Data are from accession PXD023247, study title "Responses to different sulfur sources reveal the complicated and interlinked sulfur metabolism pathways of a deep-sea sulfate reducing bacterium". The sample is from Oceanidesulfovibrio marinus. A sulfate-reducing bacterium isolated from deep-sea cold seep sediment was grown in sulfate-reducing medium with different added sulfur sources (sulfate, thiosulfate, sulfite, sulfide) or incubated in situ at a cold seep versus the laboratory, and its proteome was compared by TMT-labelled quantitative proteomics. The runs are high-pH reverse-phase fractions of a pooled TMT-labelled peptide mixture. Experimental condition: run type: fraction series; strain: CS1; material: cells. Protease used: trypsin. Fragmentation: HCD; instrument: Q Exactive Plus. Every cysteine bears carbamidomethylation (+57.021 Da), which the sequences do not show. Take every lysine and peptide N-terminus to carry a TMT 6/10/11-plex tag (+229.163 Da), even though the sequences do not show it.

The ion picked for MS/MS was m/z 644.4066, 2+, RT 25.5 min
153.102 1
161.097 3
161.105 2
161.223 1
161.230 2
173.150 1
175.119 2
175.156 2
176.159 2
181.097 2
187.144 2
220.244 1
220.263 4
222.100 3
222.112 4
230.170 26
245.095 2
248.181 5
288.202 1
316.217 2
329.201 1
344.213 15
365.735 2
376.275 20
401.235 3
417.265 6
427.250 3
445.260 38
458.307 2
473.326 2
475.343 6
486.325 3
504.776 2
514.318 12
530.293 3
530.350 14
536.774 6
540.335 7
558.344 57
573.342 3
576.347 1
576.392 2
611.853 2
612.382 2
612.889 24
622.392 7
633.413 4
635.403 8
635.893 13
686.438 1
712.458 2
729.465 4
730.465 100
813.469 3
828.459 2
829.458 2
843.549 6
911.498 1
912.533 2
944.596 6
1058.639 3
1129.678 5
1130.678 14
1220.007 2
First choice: NTIPGTVK
Posterior probability: 99%
Modified residues: only the fixed ones; Molecular formula: C52[13C]8H104N12[15N]2O16; Monoisotopic mass: 1286.7964 Da; Intensity explained: 70%; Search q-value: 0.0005; Protein match: Transporter (DQK91_07560, A0A6P1ZIP5); Protein's organism: Oceanidesulfovibrio marinus
Fragment matches: 730.465 [y5], 558.344 [b3], 445.260 [b2], 230.170 [cleaved tag], 376.275 [y1], 344.213 [b1], 530.350 [a3], 635.893 [parent-NH3^2], 635.403 [parent-H2O^2], 540.335 [b3-H2O], 843.549 [y6], 944.596 [y7], 475.343 [y2], 417.265 [a2], 633.413 [y4], 427.250 [b2-H2O], 813.469 [b6], 912.533 [b7], 316.217 [a1], 712.458 [y5-H2O], 576.392 [y3], 365.735 [y5^2]